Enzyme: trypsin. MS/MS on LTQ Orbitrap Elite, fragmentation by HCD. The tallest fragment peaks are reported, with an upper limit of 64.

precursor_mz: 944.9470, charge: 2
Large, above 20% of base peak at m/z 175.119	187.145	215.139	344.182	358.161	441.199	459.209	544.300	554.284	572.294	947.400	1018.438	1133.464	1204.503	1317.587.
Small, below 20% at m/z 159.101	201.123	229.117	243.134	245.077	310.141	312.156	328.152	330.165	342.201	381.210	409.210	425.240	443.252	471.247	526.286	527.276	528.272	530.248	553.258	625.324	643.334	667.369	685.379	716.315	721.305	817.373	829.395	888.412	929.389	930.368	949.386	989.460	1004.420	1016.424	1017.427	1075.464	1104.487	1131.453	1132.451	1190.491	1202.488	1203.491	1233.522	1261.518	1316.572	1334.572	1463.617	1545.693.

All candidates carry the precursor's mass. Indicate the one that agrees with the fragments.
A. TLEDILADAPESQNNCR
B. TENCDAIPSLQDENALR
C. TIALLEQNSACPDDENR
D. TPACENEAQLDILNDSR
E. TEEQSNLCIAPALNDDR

Option A, TLEDILADAPESQNNCR.

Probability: 0.99
Peak labels:
175.119 → y1
721.305 → y6
947.400 → y8
1018.438 → y9
1133.464 → y10
1204.503 → y11
1317.587 → y12
1545.693 → y14
215.139 → b2
344.182 → b3
459.209 → b4
572.294 → b5
685.379 → b6
929.389 → y8-H2O
930.368 → y8-NH3
441.199 → b4-H2O
554.284 → b5-H2O
667.369 → b6-H2O
187.145 → a2
544.300 → a5
201.123 → internal DI-CO
229.117 → internal DI
243.134 → internal LE
245.077 → internal ED
342.201 → internal DIL
358.161 → internal LED
471.247 → internal LEDI